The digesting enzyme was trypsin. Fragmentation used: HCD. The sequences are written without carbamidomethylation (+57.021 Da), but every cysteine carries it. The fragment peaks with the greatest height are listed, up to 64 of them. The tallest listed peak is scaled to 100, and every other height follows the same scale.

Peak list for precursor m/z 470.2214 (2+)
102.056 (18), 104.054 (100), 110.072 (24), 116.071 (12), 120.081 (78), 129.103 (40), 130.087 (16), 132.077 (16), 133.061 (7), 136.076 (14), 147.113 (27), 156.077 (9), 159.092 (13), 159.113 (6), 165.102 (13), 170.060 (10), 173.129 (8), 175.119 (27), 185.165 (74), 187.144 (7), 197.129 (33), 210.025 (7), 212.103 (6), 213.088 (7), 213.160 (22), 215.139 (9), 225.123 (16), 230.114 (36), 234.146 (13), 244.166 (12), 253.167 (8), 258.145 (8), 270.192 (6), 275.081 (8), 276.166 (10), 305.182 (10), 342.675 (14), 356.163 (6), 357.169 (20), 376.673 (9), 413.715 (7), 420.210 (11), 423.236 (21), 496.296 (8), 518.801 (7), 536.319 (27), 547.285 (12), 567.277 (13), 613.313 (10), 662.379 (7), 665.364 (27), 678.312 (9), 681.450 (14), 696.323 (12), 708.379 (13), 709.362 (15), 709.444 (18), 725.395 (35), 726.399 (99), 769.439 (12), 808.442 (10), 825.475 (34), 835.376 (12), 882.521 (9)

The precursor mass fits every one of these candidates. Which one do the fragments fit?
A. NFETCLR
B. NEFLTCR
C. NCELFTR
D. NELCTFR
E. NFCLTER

It is C, NCELFTR. How many b and y ions match? 2 for A, 1 for B, 6 for C, 2 for D and 2 for E.

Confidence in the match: 99%
Fragment matches: 175.12 is y1; 276.17 is y2; 423.24 is y3; 536.32 is y4; 665.36 is y5; 275.08 is b2; 102.06 is imm(E); 120.08 is imm(F)